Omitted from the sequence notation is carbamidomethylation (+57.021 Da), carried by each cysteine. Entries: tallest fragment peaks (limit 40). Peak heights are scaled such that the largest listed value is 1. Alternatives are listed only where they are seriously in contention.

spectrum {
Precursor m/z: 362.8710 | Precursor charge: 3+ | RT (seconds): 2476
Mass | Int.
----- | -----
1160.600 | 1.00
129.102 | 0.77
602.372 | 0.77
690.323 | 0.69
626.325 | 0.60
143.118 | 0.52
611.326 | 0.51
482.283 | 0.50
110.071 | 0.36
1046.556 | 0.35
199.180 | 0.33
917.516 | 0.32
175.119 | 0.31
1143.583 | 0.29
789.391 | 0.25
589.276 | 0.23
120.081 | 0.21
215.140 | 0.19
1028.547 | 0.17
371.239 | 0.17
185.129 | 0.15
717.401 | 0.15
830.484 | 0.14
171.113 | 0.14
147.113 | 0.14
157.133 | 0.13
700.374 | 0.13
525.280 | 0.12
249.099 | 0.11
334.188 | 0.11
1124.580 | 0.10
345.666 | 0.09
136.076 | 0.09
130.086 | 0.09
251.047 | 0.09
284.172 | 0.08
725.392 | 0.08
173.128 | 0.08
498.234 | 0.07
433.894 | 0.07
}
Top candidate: LLAVTGM(+15.99)THK (secure, 98%)
Molecular formula: C47H83N13O14S | Bond coverage: 5 of 9 | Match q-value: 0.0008 | Specificity: one end was not made by the enzyme
Interpreted peaks: {"Imm-H": 110.071, "y1-H2O": 129.102, "y1-NH3": 130.086, "y1": 147.113, "a2": 199.180, "y2": 284.172, "y6++": 345.666, "y5-CH4SO": 525.280, "y5": 589.276, "y6-CH4SO": 626.325, "y6": 690.323, "y7-CH4SO": 725.392, "y7": 789.391}

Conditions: The protein sample was treated with trypsin for digestion. Spectra were acquired on Orbitrap Exploris 480.